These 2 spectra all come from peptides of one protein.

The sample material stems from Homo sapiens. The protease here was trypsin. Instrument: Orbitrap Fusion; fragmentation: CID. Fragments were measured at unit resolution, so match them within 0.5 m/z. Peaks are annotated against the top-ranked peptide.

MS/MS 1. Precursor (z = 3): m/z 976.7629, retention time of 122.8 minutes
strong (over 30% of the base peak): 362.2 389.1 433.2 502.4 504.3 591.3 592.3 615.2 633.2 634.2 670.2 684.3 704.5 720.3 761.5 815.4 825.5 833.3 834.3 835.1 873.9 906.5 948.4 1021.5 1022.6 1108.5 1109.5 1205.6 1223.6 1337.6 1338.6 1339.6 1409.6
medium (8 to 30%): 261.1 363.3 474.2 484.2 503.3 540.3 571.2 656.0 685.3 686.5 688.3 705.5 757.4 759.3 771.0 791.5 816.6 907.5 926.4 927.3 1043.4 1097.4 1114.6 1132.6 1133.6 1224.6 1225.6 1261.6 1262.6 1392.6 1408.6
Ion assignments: y6 591.3; y13 1337.6; y11 1108.5; y12 1223.6; y10 1021.5; y13 iso1 1338.6; y3 362.2; y11 iso1 1109.5; y4 433.2; b6 633.2; y10 iso1 1022.6; y16^2+ 834.3; y9 906.5; y7 704.5; b6-H2O 615.2; y5 504.3; b8-H2O 815.4; b9 948.4; b7 720.3; b8 833.3; b4 389.1; y8 791.5; y2 261.1; y12 iso1 1224.6; y14 1408.6; a5 474.2; b8-H2O iso1 816.6; y9 iso1 907.5; b12 1261.6; b12 iso1 1262.6; b11 1132.6; b5-H2O 484.2; b10-H2O 1043.4; b11-H2O 1114.6; y3 iso1 363.3
Peptide call: SADDLMSIDLAEQMANDSDDSISAATNK
Estimated confidence: secure, 99%

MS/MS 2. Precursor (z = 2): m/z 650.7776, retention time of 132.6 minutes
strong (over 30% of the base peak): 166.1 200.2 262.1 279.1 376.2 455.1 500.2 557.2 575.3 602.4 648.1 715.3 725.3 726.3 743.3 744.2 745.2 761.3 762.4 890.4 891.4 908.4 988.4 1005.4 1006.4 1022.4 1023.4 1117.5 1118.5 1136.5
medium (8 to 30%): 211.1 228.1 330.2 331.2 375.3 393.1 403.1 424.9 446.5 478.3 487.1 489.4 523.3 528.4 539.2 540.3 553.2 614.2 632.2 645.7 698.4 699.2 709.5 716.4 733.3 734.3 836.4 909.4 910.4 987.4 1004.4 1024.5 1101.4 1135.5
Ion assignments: y1 166.1; b8 1022.4; b5-H2O 557.2; b8 iso1 1023.4; b6 761.3; y2 279.1; b6-H2O 743.3; y5 726.3; b7-H2O 890.4; b6 iso1 762.4; b7 908.4; b5 575.3; a6 733.3; y3-H2O 375.3; b8-H2O 1004.4; b9 1135.5; y3 393.1; y7-NH3 910.4; y4 540.3; b7 iso1 909.4; y4-NH3 523.3
Peptide call: EDENSWFNLF
Estimated confidence: secure, 99%

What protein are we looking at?
Double-strand break repair protein MRE11 (MRE11, P49959).

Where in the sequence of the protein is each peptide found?
EDENSWFNLF (205-214), SADDLMSIDLAEQMANDSDDSISAATNK (541-568).

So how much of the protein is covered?
Covered: 38 of 708 residues = 5%.